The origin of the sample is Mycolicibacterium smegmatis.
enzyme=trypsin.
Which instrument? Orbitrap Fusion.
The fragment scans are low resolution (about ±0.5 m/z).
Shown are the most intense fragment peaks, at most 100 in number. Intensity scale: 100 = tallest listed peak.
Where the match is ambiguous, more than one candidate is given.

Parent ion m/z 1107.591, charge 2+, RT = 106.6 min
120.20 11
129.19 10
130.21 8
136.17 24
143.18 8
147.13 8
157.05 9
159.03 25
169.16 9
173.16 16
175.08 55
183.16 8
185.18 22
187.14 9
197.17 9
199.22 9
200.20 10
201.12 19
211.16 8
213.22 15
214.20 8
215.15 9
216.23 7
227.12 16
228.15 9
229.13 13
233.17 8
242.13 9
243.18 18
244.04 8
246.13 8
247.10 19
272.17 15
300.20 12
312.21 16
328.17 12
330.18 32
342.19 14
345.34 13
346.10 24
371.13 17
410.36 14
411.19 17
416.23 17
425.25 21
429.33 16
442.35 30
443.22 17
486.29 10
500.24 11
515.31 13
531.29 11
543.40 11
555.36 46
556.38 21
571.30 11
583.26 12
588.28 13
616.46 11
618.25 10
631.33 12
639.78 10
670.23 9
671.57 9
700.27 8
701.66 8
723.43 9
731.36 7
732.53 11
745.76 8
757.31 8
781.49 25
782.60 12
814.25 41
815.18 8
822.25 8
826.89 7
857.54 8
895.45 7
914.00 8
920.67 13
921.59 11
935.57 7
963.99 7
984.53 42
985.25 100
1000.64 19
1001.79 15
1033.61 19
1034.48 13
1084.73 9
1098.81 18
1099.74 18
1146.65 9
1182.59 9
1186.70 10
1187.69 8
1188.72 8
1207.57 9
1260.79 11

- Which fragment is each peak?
  175.08 = y1 +R; 345.34 = y3 +GL; 442.35 = y4 +P; 555.36 = y5 +L; 781.49 = y7 +PE; 732.53 = y12^2; 814.25 = y13^2 +Y; 984.53 = y16^2 +VLE; 247.10 = b2 +MD; 346.10 = b3 +V; 588.28 = b5 +LE; 963.99 = b16^2; 425.25 = y4-NH3; 1260.79 = y11-NH3; 229.13 = b2-H2O; 328.17 = b3-H2O or y3-NH3; 723.43 = a6 or y12-H2O^2; 1098.81 = precursor-H2O^2; 136.17 = immonium Y; 159.03 = immonium W; 556.38 = y5 isotope; 782.60 = y7 isotope

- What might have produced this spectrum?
  #1 MDVLEYWNIIRPELPGLR | secure

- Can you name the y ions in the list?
  y1, y3, y4, y5, y7, y12, y13 and y16.

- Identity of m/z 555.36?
  The ion observed at m/z 555.36 is y5. It represents the last 5 residues (LPGLR), charge 1+.